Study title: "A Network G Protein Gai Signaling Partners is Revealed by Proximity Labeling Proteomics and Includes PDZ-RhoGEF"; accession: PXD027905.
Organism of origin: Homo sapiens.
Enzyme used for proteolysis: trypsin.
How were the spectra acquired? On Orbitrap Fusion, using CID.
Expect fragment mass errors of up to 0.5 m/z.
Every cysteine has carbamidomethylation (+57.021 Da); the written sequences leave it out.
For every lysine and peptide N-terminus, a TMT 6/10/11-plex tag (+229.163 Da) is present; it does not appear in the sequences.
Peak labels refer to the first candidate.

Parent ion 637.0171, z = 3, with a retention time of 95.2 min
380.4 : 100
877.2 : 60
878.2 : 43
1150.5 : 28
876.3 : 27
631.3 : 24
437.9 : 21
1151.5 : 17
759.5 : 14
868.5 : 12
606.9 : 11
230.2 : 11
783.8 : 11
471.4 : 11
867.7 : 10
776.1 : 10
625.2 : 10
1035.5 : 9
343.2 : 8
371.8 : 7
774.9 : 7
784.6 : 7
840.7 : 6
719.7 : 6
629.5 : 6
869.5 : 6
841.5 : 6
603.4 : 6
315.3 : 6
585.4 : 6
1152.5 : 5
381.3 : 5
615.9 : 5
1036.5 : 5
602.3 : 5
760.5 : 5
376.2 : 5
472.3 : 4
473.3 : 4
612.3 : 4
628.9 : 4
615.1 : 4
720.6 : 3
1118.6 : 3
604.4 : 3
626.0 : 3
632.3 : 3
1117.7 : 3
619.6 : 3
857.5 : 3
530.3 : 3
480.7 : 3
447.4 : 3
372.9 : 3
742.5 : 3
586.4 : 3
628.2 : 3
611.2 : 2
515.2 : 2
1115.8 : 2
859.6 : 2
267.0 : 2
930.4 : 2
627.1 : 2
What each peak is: 759.5 (y(4)); 437.9 (y(5)++); 783.8 (y(10)++); 343.2 (b(1)); 471.4 (b(2)); 631.3 (b(3)); 1035.5 (b(6)); 867.7 (b(10)++); 857.5 (y(5)-NH3); 315.3 (a(1)); 603.4 (a(3)); 380.4 (y(4)++ or b(4)++); 1150.5 (b(7) or y(7)); 472.3 (b(2) M+1); 760.5 (y(4) M+1); 1036.5 (b(6) M+1)
Candidate peptides:
1. IQCQFEDLNKR (confidence 99%)
Modifications: only the fixed ones
Molecular formula: C77[13C]8H139N21[15N]2O24S
Intensity explained: 43%
Protein's organism: Homo sapiens
Precursor neutral mass: 1908.029 Da